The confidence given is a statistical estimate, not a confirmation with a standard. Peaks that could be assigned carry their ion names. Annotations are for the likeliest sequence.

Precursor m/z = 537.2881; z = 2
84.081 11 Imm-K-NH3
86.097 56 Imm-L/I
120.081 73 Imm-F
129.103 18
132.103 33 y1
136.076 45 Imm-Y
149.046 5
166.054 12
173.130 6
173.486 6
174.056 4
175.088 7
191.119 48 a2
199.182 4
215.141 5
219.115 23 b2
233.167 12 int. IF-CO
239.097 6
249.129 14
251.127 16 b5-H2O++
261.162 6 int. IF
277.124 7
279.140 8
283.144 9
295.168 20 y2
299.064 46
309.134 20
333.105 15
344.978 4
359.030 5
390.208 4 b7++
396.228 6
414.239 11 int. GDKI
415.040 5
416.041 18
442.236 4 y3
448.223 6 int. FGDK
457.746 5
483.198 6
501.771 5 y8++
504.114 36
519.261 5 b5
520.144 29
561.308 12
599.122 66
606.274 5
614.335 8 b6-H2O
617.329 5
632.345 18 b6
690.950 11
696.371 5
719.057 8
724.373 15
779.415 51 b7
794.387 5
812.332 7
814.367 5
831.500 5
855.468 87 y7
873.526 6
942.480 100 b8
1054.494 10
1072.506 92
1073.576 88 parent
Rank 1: AFGDKIFYI - secure, 99%
Modifications: none
Formula: C54H76N10O13
Theoretical neutral mass: 1072.5593 Da
Explained intensity: 56%
Backbone bonds with an ion: 6 of 8
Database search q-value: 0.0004
Protein's organism: Homo sapiens
Neutral mass: 1072.562 Da
Residues the ladder does not order: G3-K5

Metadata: Sample origin: Homo sapiens. Note that the peptides were measured with no protease digestion. The mass spectrometer was Orbitrap Fusion.